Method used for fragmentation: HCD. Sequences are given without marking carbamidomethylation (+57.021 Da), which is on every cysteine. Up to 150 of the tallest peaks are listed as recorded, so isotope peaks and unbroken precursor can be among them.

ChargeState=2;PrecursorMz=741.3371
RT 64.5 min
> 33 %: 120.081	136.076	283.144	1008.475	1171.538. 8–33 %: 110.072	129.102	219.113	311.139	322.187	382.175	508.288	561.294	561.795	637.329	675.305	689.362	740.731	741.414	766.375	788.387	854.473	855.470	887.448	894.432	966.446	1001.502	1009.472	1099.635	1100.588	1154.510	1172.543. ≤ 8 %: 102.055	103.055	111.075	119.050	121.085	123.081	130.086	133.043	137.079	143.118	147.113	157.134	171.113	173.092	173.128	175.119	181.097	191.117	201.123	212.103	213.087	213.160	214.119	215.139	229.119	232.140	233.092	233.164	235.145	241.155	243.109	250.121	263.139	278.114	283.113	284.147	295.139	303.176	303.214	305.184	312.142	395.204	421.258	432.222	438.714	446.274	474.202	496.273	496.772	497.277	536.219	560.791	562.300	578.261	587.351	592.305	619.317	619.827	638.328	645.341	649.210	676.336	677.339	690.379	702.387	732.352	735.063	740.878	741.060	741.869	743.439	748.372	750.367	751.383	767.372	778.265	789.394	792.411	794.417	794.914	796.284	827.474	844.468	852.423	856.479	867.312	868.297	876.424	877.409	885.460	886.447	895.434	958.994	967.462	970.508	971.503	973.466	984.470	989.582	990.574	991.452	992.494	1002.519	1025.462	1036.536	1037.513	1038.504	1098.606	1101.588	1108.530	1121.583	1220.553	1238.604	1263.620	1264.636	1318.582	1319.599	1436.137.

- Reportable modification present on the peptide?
  The answer is no.

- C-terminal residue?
  F, that is, phenylalanine.

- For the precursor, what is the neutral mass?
  Mass (neutral) 1480.660 Da, computed as (m/z − 1.00728) × 2.

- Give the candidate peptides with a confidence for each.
    YFYNQEESVRF 0.99

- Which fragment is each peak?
  * 102.06 = immonium E
* 120.08 = immonium F
* 121.09 = immonium F iso1
* 136.08 = immonium Y
* 137.08 = immonium Y iso1
* 243.11 = internal NQ
* 278.11 = internal YN
* 283.14 = a2
* 284.15 = a2 iso1
* 311.14 = b2
* 312.14 = b2 iso1
* 322.19 = y2
* 421.26 = y3
* 438.71 = y7-H2O^2+
* 474.20 = b3
* 508.29 = y4
* 619.32 = y5-H2O
* 637.33 = y5
* 638.33 = y5 iso1
* 766.38 = y6
* 767.37 = y6 iso1
* 876.42 = y7-H2O
* 877.41 = y7-NH3
* 894.43 = y7
* 895.43 = y7 iso1
* 991.45 = y8-NH3
* 1008.48 = y8
* 1009.47 = y8 iso1
* 1154.51 = y9-NH3
* 1171.54 = y9
* 1172.54 = y9 iso1

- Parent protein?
  HLA class II histocompatibility antigen, DRB1 beta chain (HLA-DRB1, P01911), residues 59 to 69.

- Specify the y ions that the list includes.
  y2, y3, y4, y5, y6, y7, y8 and y9.